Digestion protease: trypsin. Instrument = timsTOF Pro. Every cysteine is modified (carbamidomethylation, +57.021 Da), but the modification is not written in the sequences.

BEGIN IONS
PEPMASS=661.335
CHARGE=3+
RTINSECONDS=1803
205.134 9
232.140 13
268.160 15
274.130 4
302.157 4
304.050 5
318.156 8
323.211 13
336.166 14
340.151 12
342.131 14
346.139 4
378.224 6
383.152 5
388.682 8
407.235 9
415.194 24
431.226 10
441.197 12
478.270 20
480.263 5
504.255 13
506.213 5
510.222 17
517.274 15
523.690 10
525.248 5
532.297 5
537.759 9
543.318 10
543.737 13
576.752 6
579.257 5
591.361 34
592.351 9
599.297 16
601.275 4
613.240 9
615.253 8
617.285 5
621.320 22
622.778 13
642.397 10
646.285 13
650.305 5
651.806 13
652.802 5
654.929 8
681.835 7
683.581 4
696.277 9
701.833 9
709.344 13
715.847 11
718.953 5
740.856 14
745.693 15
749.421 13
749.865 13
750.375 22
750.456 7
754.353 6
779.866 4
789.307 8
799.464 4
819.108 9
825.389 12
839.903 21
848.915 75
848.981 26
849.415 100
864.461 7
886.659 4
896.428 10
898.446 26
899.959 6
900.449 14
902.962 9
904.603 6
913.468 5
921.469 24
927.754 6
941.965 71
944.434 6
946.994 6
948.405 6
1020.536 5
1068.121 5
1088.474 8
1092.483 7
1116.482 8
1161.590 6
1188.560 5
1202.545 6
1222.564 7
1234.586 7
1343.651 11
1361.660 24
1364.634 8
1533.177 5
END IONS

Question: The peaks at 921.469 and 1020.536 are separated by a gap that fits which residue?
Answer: The gap amounts to 99.067; the matching residue is valine (V) at residue mass 99.068.

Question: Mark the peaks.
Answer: 478.270 is y4; 591.361 is y5 +L; 749.421 is y7 +AS; 864.461 is y8 +D; 921.469 is y9 +G; 1020.536 is y10 +V; 1361.660 is y13 +PED; 749.865 is y14(2+) +H; 848.915 is y16(2+) +PT; 898.446 is y17(2+) +V; 599.297 is y17(3+); 941.965 is y18(2+) +S; 617.285 is b12(2+); 652.802 is b13(2+) +A; 1343.651 is y13-18; 740.856 is y14-18(2+); 839.903 is y16-18(2+); 268.160 is b3-18; 944.434 is b9-18; 318.156 is int(PTH-18); 336.166 is int(PTH); 342.131 is int(PED); 441.197 is int(PEDV); 849.415 is y16(2+) iso1

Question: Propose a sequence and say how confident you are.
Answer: VSVPTHPEDVGDASLTMVK
Assignment confidence: firm, 99%